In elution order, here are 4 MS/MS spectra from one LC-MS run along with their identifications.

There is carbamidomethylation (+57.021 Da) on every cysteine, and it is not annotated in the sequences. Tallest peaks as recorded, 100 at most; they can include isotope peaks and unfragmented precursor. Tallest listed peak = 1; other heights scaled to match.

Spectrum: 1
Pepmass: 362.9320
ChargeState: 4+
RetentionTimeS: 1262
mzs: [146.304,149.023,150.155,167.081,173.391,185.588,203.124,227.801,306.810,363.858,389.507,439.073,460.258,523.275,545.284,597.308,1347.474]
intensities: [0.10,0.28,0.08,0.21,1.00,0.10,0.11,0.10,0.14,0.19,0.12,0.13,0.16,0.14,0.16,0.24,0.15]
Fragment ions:
- y(4), 460.258
- y(5), 597.308
- y(10)++, 545.284
Candidate sequences:
  EMVAGNHLHDIGR - 90%

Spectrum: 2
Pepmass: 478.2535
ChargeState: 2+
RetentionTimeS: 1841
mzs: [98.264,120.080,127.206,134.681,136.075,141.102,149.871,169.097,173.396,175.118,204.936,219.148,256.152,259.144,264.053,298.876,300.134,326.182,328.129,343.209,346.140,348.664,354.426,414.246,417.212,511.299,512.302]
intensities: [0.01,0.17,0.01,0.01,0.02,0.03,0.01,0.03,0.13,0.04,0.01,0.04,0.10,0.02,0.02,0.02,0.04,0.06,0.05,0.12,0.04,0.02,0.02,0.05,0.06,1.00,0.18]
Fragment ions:
- y(1), 175.118
- y(3), 343.209
- y(4), 414.246
- y(5), 511.299
- y(5)++, 256.152
- b(3), 346.140
- y(3)-NH3, 326.182
- b(3)-H2O, 328.129
- int. PA-CO, 141.102
- int. PA, 169.097
- imm(F), 120.080
- y(5) iso1, 512.302
Candidate sequences:
  [-17.0265]-QSFVPAPAR - 99%

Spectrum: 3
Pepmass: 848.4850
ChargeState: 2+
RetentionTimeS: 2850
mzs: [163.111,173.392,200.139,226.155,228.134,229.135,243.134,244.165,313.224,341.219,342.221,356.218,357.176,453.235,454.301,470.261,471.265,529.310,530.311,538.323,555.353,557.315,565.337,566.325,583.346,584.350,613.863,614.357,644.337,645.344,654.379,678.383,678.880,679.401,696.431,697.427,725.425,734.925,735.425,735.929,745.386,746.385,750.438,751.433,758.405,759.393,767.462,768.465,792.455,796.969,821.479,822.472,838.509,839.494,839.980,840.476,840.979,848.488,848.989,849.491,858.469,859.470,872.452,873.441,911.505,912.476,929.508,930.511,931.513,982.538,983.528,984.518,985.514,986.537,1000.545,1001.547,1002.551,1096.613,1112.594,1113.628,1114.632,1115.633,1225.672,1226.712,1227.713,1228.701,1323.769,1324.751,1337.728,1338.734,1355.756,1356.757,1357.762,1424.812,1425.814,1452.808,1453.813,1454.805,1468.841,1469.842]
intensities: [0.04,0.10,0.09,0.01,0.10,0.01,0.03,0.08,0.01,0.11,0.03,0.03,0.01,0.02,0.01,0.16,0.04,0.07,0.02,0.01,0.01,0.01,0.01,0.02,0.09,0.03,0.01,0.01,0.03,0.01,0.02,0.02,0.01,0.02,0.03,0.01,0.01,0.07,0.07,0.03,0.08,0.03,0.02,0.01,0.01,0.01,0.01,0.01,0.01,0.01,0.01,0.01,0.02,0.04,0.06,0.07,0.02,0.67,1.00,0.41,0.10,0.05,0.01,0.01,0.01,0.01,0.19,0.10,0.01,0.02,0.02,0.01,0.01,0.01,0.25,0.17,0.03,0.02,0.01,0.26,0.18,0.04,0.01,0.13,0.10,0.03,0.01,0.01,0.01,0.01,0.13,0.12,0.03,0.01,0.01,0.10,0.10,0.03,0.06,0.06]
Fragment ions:
- y(2), 244.165
- y(4), 529.310
- y(5), 644.337
- y(6), 745.386
- y(7), 858.469
- y(8), 929.508
- y(9), 1000.545
- y(10), 1113.628
- y(10)++, 557.315
- y(11), 1226.712
- y(11)++, 613.863
- y(12), 1355.756
- y(12)++, 678.383
- y(13), 1468.841
- y(13)++, 734.925
- b(2), 228.134
- b(3), 341.219
- b(4), 470.261
- b(5), 583.346
- b(6), 696.431
- b(7), 767.462
- b(8), 838.509
- b(12), 1323.769
- b(13), 1452.808
- y(2)-H2O, 226.155
- y(8)-H2O, 911.505
- y(8)-NH3, 912.476
- y(9)-H2O, 982.538
- b(4)-NH3, 453.235
- b(5)-H2O, 565.337
- b(5)-NH3, 566.325
- b(6)-NH3, 679.401
- b(7)-NH3, 750.438
- b(8)-NH3, 821.479
- a(2), 200.139
- a(3), 313.224
- a(5), 555.353
- a(13), 1424.812
- p-NH3++, 839.980
- p++, 848.488
- int. LE, 243.134
- int. LLE, 356.218
- b(2) iso1, 229.135
- b(3) iso1, 342.221
- b(4) iso1, 471.265
- y(4) iso1, 530.311
- b(5) iso1, 584.350
- y(5) iso1, 645.344
- y(12)++ iso1, 678.880
- y(13)++ iso1, 735.425
- y(13)++ iso2, 735.929
- y(6) iso1, 746.385
- b(7) iso1, 768.465
- p-NH3++ iso1, 840.476
- p-NH3++ iso2, 840.979
- p++ iso1, 848.989
- p++ iso2, 849.491
- y(7) iso1, 859.470
- y(8) iso1, 930.511
- y(8) iso2, 931.513
- y(9) iso1, 1001.547
- y(9) iso2, 1002.551
- y(10) iso1, 1114.632
- y(10) iso2, 1115.633
- y(11) iso1, 1227.713
- y(12) iso1, 1356.757
- y(12) iso2, 1357.762
- a(13) iso1, 1425.814
- b(13) iso1, 1453.813
- b(13) iso2, 1454.805
- y(13) iso1, 1469.842
Candidate sequences:
  NLLEILAALTDREPK - 99%

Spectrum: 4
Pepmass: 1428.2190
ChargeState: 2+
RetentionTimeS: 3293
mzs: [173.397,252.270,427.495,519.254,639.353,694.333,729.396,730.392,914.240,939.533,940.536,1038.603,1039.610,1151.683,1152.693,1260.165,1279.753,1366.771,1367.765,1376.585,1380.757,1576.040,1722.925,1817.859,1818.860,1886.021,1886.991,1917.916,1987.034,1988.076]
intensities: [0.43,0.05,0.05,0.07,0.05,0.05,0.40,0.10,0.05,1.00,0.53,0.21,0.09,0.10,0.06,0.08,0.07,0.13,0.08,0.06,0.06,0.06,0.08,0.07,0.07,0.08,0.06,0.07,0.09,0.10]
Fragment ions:
- y(4), 519.254
- y(6), 729.396
- y(8), 939.533
- y(9), 1038.603
- y(10), 1151.683
- y(11), 1279.753
- y(12), 1366.771
- y(15), 1722.925
- y(16), 1886.021
- y(17), 1987.034
- b(11), 1376.585
- b(15), 1817.859
- y(8) iso1, 940.536
- y(9) iso1, 1039.610
- y(10) iso1, 1152.693
- y(12) iso1, 1367.765
- b(15) iso1, 1818.860
Candidate sequences:
  SYSPTWFTYNELSQLVPLPLAWDK - 90%

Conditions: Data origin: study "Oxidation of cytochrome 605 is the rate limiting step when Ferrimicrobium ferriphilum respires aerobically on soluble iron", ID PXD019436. The sample material stems from Ferrimicrobium acidiphilum DSM 19497. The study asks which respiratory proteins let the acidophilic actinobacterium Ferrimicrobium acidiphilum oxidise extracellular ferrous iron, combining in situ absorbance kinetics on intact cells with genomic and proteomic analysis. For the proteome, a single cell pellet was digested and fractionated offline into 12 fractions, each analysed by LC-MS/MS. Conditions of this sample: run type: fraction series; strain: DSM 19497; material: cells; fraction: basic reverse phase fraction 07. The enzyme used for digestion was trypsin. Instrument: Orbitrap Fusion, HCD.